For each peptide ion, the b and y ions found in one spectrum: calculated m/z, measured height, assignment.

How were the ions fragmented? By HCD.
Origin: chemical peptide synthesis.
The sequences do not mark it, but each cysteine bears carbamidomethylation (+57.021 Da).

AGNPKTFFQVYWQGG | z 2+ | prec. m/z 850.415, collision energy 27
(133.061 7) <y2+>, (243.109 53) <b3+>, (261.119 49) <y3+>
(447.199 32) <y4+>, (496.253 40) <b9++>, (545.788 53) <b10++>
(610.262 15) <y5+>, (627.319 16) <b11++>, (716.373 13) <b7+>
(720.359 42) <b12++>, (784.388 12) <b13++>, (812.899 17) <b14++>
(863.441 14) <b8+>, (991.500 50) <b9+>, (1090.568 100) <b10+>
(1253.631 97) <b11+>, (1439.711 28) <b12+>

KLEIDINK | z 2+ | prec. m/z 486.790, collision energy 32
(147.113 100) <y1+>, (242.186 10) <b2+>, (261.156 43) <y2+>
(371.229 13) <b3+>, (374.240 30) <y3+>, (484.313 13) <b4+>
(489.267 17) <y4+>, (599.340 33) <b5+>, (602.351 20) <y5+>
(712.424 17) <b6+>, (731.393 43) <y6+>, (844.477 60) <y7+>

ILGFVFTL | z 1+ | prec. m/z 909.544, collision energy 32
(132.102 1) <y1+>, (227.175 66) <b2+>, (233.150 22) <y2+>
(284.197 100) <b3+>, (380.218 7) <y3+>, (431.265 33) <b4+>
(530.334 8) <b5+>, (778.450 2) <b7+>, (796.460 2) <y7+>

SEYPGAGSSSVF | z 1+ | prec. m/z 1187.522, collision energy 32
(217.082 7) <b2+>, (265.155 2) <y2+>, (380.145 8) <b3+>
(605.257 7) <b6+>, (662.278 7) <b7+>, (749.310 6) <b8+>
(808.384 100) <y9+>, (836.342 2) <b9+>, (923.374 3) <b10+>
(971.447 14) <y10+>, (1022.443 4) <b11+>

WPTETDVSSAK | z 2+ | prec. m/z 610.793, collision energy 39
(147.113 44) <y1+>, (218.150 35) <y2+>, (284.139 7) <b2+>
(305.182 49) <y3+>, (385.187 12) <b3+>, (392.214 100) <y4+>
(491.282 60) <y5+>, (517.754 12) <y10++>, (606.309 28) <y6+>
(707.357 48) <y7+>, (730.304 9) <b6+>, (836.400 44) <y8+>
(937.447 55) <y9+>, (1034.500 39) <y10+>

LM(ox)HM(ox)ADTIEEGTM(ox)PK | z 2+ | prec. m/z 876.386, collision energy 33
(147.113 11) <y1+>, (244.166 100) <y2+>, (261.127 12) <b2+>
(391.201 21) <y3+>, (398.186 38) <b3+>, (492.249 7) <y4+>
(537.733 4) <b9++>, (545.221 18) <b4+>, (549.270 23) <y5+>
(616.258 4) <b5+>, (678.313 22) <y6+>, (731.285 4) <b6+>
(746.326 56) <y13++>, (807.355 23) <y7+>, (920.439 9) <y8+>
(945.417 4) <b8+>, (1021.487 24) <y9+>, (1136.514 21) <y10+>
(1207.551 54) <y11+>, (1354.587 15) <y12+>, (1491.645 9) <y13+>

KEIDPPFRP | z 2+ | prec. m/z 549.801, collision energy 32
(116.071 25) <y1+>, (258.145 6) <b2+>, (272.172 4) <y2+>
(307.176 3) <y5++>, (371.229 6) <b3+>, (419.240 2) <y3+>
(486.256 26) <b4+>, (492.269 4) <b8++>, (516.293 7) <y4+>
(613.346 100) <y5+>, (728.373 4) <y6+>, (841.457 6) <y7+>
(970.499 8) <y8+>